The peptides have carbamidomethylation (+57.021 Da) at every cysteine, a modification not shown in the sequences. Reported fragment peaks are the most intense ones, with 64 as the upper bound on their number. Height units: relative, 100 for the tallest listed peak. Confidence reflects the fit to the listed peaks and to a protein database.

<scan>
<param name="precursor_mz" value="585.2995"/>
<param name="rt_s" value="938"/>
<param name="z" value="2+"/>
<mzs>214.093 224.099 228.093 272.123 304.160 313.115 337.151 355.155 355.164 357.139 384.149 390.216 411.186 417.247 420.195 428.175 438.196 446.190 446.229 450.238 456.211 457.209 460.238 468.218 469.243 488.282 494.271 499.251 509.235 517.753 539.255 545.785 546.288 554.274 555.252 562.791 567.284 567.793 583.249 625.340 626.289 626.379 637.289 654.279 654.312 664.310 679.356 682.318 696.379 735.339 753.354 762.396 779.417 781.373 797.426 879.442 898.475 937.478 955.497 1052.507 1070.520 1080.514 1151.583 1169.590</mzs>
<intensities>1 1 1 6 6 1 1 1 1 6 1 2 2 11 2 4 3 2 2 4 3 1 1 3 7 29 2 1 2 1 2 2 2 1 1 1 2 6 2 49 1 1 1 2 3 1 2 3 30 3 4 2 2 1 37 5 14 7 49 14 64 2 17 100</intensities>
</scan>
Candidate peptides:
1. VDGTTAHAIER | 50%
2. VDGTTAHALER | 50%
The I/L forms fit the peaks equally well.
Ions assigned (first sequence): 304.160 is y(2)+, 417.247 is y(3)+, 488.282 is y(4)+, 625.340 is y(5)+, 696.379 is y(6)+, 797.426 is y(7)+, 898.475 is y(8)+, 955.497 is y(9)+, 1070.520 is y(10)+, 272.123 is b(3)+, 682.318 is b(7)+, 753.354 is b(8)+, 679.356 is y(6)-NH3+, 779.417 is y(7)-H2O+, 390.216 is y(7)-H2O++, 937.478 is y(9)-H2O+, 469.243 is y(9)-H2O++, 1052.507 is y(10)-H2O+, 355.164 is b(4)-H2O+, 456.211 is b(5)-H2O+, 664.310 is b(7)-H2O+, 735.339 is b(8)-H2O+, 1169.590 is p+

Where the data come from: Organism of origin: Caulobacter vibrioides NA1000. Sample conditions: strain: NA1000; material: whole cells. The digest was prepared with trypsin. Analysis was carried out on timsTOF Pro.